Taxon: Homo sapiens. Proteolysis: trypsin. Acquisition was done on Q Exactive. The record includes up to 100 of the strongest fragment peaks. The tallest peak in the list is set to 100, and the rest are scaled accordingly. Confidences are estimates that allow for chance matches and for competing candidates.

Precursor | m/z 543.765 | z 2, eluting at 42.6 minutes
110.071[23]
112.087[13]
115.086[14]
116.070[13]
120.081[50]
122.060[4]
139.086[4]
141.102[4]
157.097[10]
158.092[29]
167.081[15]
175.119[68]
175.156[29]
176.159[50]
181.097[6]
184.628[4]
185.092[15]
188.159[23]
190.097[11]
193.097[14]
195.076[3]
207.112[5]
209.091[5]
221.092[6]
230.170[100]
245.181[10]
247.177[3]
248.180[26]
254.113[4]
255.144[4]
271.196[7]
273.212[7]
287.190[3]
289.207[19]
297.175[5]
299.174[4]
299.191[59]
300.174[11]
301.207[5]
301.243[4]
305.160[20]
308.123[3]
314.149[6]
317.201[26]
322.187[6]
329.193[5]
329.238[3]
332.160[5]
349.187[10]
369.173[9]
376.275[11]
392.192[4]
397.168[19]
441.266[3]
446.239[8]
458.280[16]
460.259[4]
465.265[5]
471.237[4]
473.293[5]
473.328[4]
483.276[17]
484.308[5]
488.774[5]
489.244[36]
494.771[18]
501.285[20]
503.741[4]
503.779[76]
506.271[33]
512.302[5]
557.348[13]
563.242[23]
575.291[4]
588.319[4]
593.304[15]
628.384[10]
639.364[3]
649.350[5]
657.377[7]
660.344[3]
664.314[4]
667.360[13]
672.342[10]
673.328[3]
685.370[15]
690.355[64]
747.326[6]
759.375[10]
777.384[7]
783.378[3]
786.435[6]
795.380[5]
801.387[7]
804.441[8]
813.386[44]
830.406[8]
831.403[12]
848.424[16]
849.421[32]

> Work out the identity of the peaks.
175.119: y1
322.187: y2
506.271: y4
593.304: y5
690.355: y6
397.168: b1
158.092: y1-NH3
305.160: y2-NH3
392.192: y3-NH3
489.244: y4-NH3
575.291: y5-H2O
672.342: y6-H2O
673.328: y6-NH3
483.276: b3-H3PO4
563.242: b3-H2O
667.360: b5-H3PO4
747.326: b5-H2O
369.173: a1
494.771: p-H3PO4(2+)
314.149: PSF-H2O internal
332.160: PSF internal
112.087: imm R-NH3
120.081: imm F
230.170: intact tag

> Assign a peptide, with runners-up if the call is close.
#1 [TMT6plex]-S[Phospho]PSPSFR | 0.99

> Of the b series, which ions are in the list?
b1.

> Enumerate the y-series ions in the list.
y1, y2, y4, y5 and y6.